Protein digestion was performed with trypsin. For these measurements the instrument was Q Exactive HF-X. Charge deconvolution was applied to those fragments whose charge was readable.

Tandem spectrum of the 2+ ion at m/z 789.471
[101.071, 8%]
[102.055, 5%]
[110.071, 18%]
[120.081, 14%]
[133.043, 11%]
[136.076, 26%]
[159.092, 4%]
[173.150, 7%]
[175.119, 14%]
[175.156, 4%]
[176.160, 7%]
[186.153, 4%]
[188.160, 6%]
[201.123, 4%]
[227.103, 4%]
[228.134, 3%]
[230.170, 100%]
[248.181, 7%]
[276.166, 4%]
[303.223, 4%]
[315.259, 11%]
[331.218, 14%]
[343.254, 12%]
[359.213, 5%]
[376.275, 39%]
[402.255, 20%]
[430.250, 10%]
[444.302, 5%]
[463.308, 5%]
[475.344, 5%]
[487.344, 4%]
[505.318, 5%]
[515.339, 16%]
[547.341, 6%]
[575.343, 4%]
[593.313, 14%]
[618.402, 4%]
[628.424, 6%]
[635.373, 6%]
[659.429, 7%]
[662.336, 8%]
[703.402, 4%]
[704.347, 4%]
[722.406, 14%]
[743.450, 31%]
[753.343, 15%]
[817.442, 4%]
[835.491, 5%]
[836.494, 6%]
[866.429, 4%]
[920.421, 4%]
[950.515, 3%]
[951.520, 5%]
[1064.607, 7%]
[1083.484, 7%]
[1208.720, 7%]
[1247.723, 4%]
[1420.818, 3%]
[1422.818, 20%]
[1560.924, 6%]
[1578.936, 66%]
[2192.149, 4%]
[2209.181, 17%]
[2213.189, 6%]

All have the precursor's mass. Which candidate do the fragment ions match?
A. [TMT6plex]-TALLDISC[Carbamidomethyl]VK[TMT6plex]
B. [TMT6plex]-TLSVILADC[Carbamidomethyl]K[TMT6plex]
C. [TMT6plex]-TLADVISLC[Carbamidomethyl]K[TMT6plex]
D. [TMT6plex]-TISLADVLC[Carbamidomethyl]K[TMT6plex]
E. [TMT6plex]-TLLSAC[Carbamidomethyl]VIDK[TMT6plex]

A

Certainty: confident, 99%
Ions assigned: 376.275 [y1], 475.344 [y2], 635.373 [y3], 722.406 [y4], 835.491 [y5], 950.515 [y6], 1247.723 [y9], 331.218 [b1], 402.255 [b2], 515.339 [b3], 628.424 [b4], 743.450 [b5], 303.223 [a1], 487.344 [a3], 133.043 [imm C(cam)], 230.170 [tag ion]